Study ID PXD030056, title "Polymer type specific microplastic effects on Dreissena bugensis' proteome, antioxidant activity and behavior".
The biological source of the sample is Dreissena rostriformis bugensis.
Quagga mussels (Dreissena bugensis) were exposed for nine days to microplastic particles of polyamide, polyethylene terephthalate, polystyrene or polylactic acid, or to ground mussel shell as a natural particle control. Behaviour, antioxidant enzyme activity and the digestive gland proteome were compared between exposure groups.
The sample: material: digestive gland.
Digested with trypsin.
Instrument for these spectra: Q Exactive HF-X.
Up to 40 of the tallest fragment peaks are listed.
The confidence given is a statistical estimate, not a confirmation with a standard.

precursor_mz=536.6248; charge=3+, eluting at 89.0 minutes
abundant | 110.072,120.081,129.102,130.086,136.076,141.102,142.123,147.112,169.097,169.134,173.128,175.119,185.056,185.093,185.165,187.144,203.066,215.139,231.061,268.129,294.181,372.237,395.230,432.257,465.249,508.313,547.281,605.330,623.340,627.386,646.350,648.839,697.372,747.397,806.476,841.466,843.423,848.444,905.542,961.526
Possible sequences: {"LTPSTFLTTVDKER": "99%"}
PTMs: none
Bond coverage: 10 of 13
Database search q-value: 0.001
Source protein: Dolichyl-diphosphooligosaccharide--protein glycosyltransferase subunit 2 (DPMN_069810, A0A9D3YZQ2)
Termini: one end was not made by the enzyme
Peak identities: y7 (848.444), a2 (187.144), y1 (175.119), immonium F (120.081), b2 (215.139), y6 (747.397), y8 (961.526), b3-H2O (294.181), y3 (432.257), y4 (547.281), y5 (646.350), y11 2+ (648.839), y12 2+ (697.372), y12 3+ (465.249), y10 2+ (605.330)